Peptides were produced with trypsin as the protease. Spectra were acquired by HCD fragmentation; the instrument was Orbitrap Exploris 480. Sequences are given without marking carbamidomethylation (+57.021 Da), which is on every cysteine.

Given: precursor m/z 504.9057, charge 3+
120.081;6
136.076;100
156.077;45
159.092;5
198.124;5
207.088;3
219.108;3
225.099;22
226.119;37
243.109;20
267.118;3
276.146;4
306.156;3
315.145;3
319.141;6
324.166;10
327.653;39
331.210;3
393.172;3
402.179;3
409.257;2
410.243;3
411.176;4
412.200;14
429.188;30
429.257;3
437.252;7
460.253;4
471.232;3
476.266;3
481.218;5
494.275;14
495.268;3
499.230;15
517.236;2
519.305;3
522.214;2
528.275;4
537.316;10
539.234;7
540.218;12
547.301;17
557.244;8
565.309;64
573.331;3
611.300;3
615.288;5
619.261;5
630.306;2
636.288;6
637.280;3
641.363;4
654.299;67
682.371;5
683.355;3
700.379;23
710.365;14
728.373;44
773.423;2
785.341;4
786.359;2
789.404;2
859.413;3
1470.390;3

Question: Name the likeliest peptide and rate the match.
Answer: HSVLGAYMPQWSH (very strong)

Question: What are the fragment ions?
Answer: 136.076 immonium Y | 654.299 y5 | 565.309 b6 | 156.077 y1 | 728.373 b7 | 327.653 y5^2 | 226.119 int. PQ | 429.188 y3 | 700.379 a7 | 225.099 b2 | 243.109 y2 | 547.301 b6-H2O | 499.230 precursor-NH3^3 | 412.200 int. PQW | 494.275 b5 | 710.365 b7-H2O | 540.218 y4-NH3 | 537.316 a6 | 324.166 b3 | 557.244 y4 | 539.234 y4-H2O | 437.252 b4 | 319.141 y5-NH3^2 | 636.288 y5-H2O | 159.092 immonium W | 198.124 int. PQ-CO | 785.341 y6 | 411.176 y3-H2O | 476.266 b5-H2O | 402.179 int. QWS | 306.156 b3-H2O | 393.172 y6^2 | 859.413 b8 | 207.088 b2-H2O | 315.145 int. QW | 409.257 a4

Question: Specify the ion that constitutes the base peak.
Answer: m/z 136.076 corresponds to immonium Y, i.e. the immonium ion of tyrosine.